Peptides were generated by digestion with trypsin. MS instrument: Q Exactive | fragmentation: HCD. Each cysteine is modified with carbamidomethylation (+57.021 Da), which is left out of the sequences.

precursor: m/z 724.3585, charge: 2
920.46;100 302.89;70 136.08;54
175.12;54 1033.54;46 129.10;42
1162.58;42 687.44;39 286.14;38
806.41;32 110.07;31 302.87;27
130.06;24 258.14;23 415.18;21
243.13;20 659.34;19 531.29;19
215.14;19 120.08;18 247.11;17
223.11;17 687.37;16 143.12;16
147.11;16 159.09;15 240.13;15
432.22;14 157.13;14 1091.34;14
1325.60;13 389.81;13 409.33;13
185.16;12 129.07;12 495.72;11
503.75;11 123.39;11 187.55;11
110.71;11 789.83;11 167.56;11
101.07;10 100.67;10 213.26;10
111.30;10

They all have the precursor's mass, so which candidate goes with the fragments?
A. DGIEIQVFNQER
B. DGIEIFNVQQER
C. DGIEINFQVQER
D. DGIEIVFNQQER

(C)
Totals of matched b and y ions: 7 for A, 8 for B, 10 for C and 7 for D.

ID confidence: high, 99%
Fragment matches: 101.07 [imm(Q)], 120.08 [imm(F)], 175.12 [y1+], 258.14 [a3+], 286.14 [b3+], 415.18 [b4+], 432.22 [y3+], 531.29 [y4+], 659.34 [y5+], 806.41 [y6+], 920.46 [y7+], 1033.54 [y8+], 1162.58 [y9+]